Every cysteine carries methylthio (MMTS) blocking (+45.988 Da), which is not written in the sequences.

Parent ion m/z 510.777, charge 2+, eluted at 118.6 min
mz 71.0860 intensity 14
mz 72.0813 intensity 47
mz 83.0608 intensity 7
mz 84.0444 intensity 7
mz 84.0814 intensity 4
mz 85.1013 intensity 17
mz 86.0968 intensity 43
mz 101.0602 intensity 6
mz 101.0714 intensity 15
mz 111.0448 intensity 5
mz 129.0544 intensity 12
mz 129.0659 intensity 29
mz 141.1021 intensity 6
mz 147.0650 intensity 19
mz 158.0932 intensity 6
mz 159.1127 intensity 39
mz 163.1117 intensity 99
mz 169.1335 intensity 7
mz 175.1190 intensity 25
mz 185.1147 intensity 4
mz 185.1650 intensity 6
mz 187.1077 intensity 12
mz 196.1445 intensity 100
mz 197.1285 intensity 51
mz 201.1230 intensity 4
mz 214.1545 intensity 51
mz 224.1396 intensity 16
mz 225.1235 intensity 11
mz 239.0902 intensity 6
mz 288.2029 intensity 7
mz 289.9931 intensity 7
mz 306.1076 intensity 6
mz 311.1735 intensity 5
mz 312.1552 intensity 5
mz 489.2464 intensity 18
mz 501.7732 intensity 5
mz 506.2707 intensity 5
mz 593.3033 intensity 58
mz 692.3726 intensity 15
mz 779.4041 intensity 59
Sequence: QISVSW(diox)LR
Estimated probability: 0.90
Lower-ranked matches: none
Modified residues: dioxidation on W6
Chemical formula: C45H73N13O14
Intensity explained: 53%
Bond coverage: 6 of 7
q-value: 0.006
Fragment annotation:
mz,ion
72.08,imm V
84.04,imm Q-NH3
86.10,imm L/I
101.07,a1+
158.09,y1-NH3+
159.11,internal SV-CO
175.12,y1+
187.11,internal SV
201.12,internal IS
214.15,a2+
224.14,b2-H2O+
225.12,b2-NH3+
288.20,y2+
306.11,internal SW(diox)
311.17,b3-H2O+
312.16,b3-NH3+
489.25,y3-NH3+
501.77,parent-H2O++
506.27,y3+
593.30,y4+
692.37,y5+
779.40,y6+

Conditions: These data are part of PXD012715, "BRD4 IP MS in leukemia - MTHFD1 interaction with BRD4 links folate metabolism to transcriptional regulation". organism=Homo sapiens. Experimental condition: material: nuclear extract of leukemia cells; treatment: anti-BRD4 pull-down; extract: BRD4 immunopurification, on-bead digest. Digestion: trypsin. Acquired on Q Exactive with HCD.